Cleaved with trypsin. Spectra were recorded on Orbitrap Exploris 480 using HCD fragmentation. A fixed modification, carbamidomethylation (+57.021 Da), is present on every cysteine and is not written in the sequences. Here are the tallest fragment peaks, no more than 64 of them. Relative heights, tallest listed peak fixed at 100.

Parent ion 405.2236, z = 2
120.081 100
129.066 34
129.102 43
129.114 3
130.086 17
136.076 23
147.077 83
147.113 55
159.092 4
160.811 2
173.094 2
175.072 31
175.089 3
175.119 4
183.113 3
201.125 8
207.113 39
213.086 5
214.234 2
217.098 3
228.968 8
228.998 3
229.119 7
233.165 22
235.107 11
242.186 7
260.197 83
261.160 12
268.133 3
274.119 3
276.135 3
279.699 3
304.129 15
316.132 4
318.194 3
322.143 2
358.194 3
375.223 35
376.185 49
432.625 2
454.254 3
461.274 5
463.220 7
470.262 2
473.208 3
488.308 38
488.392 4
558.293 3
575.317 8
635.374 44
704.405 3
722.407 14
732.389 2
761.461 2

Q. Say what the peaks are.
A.
147.11,y1
260.20,y2
375.22,y3
488.31,y4
635.37,y5
318.19,y5^2+
722.41,y6
175.07,b2
322.14,b3
129.10,y1-18
130.09,y1-17
242.19,y2-18
358.19,y3-17
704.41,y6-18
304.13,b3-18
147.08,a2
201.13,int ID-28
207.11,int SF-28
217.10,int SF-18
229.12,int ID
233.17,int FI-28
235.11,int SF
261.16,int FI
376.19,int FID
463.22,int SFID
120.08,immonium F

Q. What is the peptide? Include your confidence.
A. SSFIDLK
Conf.: 99%